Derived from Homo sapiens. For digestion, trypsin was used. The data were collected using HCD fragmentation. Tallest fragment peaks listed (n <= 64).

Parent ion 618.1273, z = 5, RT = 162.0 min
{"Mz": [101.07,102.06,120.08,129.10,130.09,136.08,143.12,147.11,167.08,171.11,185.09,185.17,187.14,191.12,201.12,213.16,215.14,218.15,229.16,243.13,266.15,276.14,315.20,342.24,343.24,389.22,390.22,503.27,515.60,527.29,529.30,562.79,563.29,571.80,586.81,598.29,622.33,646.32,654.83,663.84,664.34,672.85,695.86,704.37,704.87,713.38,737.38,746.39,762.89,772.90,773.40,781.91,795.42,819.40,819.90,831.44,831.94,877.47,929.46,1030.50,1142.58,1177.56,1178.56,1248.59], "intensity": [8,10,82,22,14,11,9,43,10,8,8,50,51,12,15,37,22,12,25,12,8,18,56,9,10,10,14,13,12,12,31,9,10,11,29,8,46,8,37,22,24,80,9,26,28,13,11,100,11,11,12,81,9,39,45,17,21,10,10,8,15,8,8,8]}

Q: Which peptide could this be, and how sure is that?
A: VLENAEGARTTPSVVAFTADGERLVGMPAK [0.99]

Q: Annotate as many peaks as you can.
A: 102.06 [imm E], 120.08 [imm F], 129.10 [y1-18], 130.09 [y1-17], 143.12 [VA-28 internal], 147.11 [y1], 167.08 [PS-18 internal], 171.11 [VA internal], 185.09 [PS internal], 185.17 [a2], 201.12 [y2-17], 213.16 [b2], 215.14 [LE-28 internal], 218.15 [y2], 243.13 [LE internal], 315.20 [y3], 503.27 [y5], 527.29 [b5], 529.30 [y10^2+], 562.79 [b11-18^2+], 563.29 [b11-18^2+ 13C], 571.80 [b11^2+], 586.81 [y11^2+], 622.33 [y12^2+], 654.83 [b13-18^2+], 663.84 [b13^2+], 664.34 [y13-17^2+], 672.85 [y13^2+], 704.37 [b14-18^2+], 704.87 [b14-18^2+ 13C], 713.38 [b14^2+], 737.38 [y14-18^2+], 746.39 [y14^2+], 772.90 [y15-18^2+], 773.40 [y15-18^2+ 13C], 781.91 [y15^2+], 831.44 [y16^2+], 831.94 [y16^2+ 13C], 1142.58 [b11]

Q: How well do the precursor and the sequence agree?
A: That is an error of +4.4 ppm, since the calculated m/z is 618.1246.

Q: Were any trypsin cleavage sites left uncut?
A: Missed cleavage count: 2; located after R9 and R23.

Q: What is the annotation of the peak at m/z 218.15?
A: Ion y2 is the peak at m/z 218.15: the last 2 residues (AK), charge 1+.

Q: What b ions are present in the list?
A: b2, b5, b11, b13 and b14.